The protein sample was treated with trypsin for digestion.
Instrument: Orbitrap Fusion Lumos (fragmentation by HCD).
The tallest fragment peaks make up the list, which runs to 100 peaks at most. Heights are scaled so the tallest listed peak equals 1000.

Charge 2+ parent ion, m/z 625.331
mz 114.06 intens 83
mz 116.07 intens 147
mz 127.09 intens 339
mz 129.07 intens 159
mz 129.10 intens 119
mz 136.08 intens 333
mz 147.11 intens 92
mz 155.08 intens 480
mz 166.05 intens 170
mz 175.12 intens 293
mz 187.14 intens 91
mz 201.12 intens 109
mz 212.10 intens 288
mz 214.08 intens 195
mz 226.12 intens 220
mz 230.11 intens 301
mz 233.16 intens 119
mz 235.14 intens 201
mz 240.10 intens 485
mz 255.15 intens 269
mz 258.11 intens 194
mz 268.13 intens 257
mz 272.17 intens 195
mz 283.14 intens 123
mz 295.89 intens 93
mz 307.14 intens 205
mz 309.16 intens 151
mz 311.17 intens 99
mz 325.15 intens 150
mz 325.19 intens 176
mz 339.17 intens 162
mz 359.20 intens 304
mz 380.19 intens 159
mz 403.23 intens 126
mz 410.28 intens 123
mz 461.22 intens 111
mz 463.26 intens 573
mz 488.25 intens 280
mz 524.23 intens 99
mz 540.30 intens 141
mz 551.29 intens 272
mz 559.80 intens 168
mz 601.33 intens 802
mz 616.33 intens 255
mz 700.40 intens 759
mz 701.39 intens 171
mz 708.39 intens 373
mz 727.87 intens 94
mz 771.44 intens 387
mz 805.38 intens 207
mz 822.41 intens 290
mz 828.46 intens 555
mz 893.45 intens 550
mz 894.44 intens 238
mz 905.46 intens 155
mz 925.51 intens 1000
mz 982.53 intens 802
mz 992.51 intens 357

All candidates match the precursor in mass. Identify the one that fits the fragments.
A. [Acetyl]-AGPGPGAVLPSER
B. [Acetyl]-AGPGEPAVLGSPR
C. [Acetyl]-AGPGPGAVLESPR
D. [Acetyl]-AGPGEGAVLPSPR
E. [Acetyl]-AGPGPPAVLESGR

(C)
Ion matches (b and y): 13 for A, 10 for B, 15 for C, 10 for D and 9 for E.

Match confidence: 0.99
Annotation: [(925.51, "y9"), (601.33, "y5"), (982.53, "y10"), (700.40, "y6"), (463.26, "y9++"), (828.46, "y8"), (155.08, "int. GP"), (771.44, "y7"), (127.09, "int. GP-CO"), (359.20, "y3"), (175.12, "y1"), (212.10, "int. GPG"), (488.25, "y4"), (255.15, "y2-NH3"), (268.13, "b3"), (616.33, "prec-H2O++"), (226.12, "int. PGA"), (307.14, "b4-H2O"), (272.17, "y2"), (325.19, "int. PGAV"), (559.80, "y12-H2O++"), (129.07, "int. GA"), (380.19, "int. PGPGA"), (309.16, "int. GPGP"), (325.15, "b4"), (540.30, "y11++"), (283.14, "int. GPGA"), (461.22, "b6-H2O"), (114.06, "b1")]